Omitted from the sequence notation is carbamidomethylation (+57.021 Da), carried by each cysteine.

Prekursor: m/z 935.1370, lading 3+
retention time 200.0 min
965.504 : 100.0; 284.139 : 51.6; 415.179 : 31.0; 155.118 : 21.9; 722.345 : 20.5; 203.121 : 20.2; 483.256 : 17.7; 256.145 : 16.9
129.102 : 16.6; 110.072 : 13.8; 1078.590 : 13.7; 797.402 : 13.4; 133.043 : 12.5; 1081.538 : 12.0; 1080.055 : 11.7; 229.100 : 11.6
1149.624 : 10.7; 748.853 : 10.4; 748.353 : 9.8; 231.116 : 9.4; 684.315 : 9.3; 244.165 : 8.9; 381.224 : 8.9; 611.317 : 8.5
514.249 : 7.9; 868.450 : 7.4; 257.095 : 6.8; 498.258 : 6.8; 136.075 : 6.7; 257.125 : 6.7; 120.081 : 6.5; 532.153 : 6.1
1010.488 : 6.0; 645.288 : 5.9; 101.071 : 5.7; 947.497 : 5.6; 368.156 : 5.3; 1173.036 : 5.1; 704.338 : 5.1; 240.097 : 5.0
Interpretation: VMPWMPTALDQQQQALPGTVTEHPK
Confidence: good, 90%
PTMs: none
Molecular formula: C124H195N33O37S2
Calculated monoisotopic mass: 2802.3833 Da
Observed mass: 2802.389 Da
Labelled peaks:
965.504 : 100.0 <y(9)>; 284.139 : 51.6 <internal PW>; 415.179 : 31.0 <internal MPW>; 155.118 : 21.9 <?>; 722.345 : 20.5 <?>; 203.121 : 20.2 <a(2)>; 483.256 : 17.7 <y(9)^2>; 256.145 : 16.9 <internal PW-CO>
129.102 : 16.6 <y(1)-H2O>; 110.072 : 13.8 <immonium H>; 1078.590 : 13.7 <y(10)>; 797.402 : 13.4 <?>; 133.043 : 12.5 <?>; 1081.538 : 12.0 <?>; 1080.055 : 11.7 <y(20)^2>; 229.100 : 11.6 <internal MP>
1149.624 : 10.7 <y(11)>; 748.853 : 10.4 <?>; 748.353 : 9.8 <?>; 231.116 : 9.4 <b(2)>; 684.315 : 9.3 <internal PWMPTA>; 244.165 : 8.9 <y(2)>; 381.224 : 8.9 <y(3)>; 611.317 : 8.5 <y(5)>
514.249 : 7.9 <b(4)>; 868.450 : 7.4 <y(8)>; 257.095 : 6.8 <?>; 498.258 : 6.8 <internal PTALD>; 136.075 : 6.7 <?>; 257.125 : 6.7 <internal QQ>; 120.081 : 6.5 <?>; 532.153 : 6.1 <?>
1010.488 : 6.0 <?>; 645.288 : 5.9 <b(5)>; 101.071 : 5.7 <immonium Q>; 947.497 : 5.6 <y(9)-H2O>; 368.156 : 5.3 <internal TEH>; 1173.036 : 5.1 <?>; 704.338 : 5.1 <?>; 240.097 : 5.0 <?>

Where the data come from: This one is from Homo sapiens. Sample conditions: material: ejaculated spermatozoa. Enzyme used for proteolysis: trypsin. Fragmented by HCD.